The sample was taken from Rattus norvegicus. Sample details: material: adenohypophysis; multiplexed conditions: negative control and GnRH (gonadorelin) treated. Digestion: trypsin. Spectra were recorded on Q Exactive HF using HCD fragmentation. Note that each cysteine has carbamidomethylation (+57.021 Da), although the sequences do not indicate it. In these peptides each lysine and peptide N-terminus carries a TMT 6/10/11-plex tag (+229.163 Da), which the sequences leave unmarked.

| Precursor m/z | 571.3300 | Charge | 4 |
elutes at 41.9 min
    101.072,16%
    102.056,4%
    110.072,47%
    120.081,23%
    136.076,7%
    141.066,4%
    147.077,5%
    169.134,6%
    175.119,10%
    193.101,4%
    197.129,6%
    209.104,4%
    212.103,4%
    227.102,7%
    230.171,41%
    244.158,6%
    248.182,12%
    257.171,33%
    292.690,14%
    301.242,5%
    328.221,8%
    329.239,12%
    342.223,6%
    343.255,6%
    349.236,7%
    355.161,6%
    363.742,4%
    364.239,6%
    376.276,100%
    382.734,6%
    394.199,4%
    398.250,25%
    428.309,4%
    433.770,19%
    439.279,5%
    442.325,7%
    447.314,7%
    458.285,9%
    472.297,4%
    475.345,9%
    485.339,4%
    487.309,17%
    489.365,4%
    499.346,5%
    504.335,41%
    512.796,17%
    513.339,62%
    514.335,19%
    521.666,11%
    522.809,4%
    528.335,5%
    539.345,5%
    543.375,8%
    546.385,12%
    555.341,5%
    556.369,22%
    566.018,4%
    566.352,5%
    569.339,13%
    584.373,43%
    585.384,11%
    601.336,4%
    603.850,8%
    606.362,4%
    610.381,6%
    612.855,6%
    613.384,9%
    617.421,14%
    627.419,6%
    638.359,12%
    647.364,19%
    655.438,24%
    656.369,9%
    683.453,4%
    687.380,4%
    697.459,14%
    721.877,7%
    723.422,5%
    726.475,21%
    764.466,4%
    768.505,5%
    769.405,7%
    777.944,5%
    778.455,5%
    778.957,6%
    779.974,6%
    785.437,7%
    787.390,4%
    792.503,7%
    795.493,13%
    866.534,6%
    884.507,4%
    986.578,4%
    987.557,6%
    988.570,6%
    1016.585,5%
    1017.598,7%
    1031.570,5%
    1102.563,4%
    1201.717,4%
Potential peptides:
1) ANIVHLM[Oxidation]LSSPEQIQK - 99%
Formula: C95[13C]8H174N24[15N]2O29S | Calculated monoisotopic mass: 2281.2870 Da | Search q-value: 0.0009 | From protein: Exportin-2 (Cse1l, A0ABK0L107) | Species: Rattus norvegicus
Identified fragments: 376.28 -> y1, 504.34 -> y2, 617.42 -> y3, 528.34 -> b3, 764.47 -> b5, 382.73 -> b5^2+, 439.28 -> b6^2+, 512.80 -> b7^2+, 569.34 -> b8^2+, 612.86 -> b9^2+, 656.37 -> b10^2+, 487.31 -> y2-NH3, 244.16 -> y2-NH3^2+, 610.38 -> b4-NH3, 603.85 -> b9-H2O^2+, 647.36 -> b10-H2O^2+, 355.16 -> internal-PEQ, 101.07 -> immonium Q, 102.06 -> immonium E, 110.07 -> immonium H, 230.17 -> tag ion